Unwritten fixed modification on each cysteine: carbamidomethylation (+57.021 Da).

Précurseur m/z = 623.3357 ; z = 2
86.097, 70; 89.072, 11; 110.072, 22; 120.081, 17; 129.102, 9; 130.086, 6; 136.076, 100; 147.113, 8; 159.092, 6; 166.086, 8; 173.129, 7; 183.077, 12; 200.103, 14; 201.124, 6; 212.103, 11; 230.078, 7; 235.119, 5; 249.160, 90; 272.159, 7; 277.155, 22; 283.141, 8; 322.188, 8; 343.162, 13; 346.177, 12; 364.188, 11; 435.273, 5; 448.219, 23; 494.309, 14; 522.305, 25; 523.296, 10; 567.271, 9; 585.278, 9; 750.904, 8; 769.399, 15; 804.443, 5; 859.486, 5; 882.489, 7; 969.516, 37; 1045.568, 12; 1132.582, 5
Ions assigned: 136.076 = immonium Y; 249.160 = a2; 86.097 = immonium L/I; 969.516 = y9; 448.219 = y4; 110.072 = immonium H; 277.155 = b2; 120.081 = immonium F; 769.399 = y7; 346.177 = b3-H2O; 364.188 = b3; 212.103 = internal-PN; 585.278 = y5; 322.188 = internal-ALH; 283.141 = internal-PNA; 166.086 = y1; 882.489 = y8; 173.129 = internal-SL-CO; 272.159 = internal-SLA; 201.124 = internal-SL; 1132.582 = y10; 235.119 = internal-HP; 435.273 = internal-LALH
Candidates, best first:
1. LYSLALHPNAF (almost certain, 99%)
Elemental formula: C60H88N14O15
Calculated monoisotopic mass: 1244.6554 Da
Error: +1.2 ppm
Cleavages seen: 7 of 10
Protein's organism: Homo sapiens
Neutral mass: 1244.657 Da
Residues the ladder does not order: A5-L6, P8-A10

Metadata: Sample source (organism): Homo sapiens. The sample: method: label-free. Dissociation method: HCD.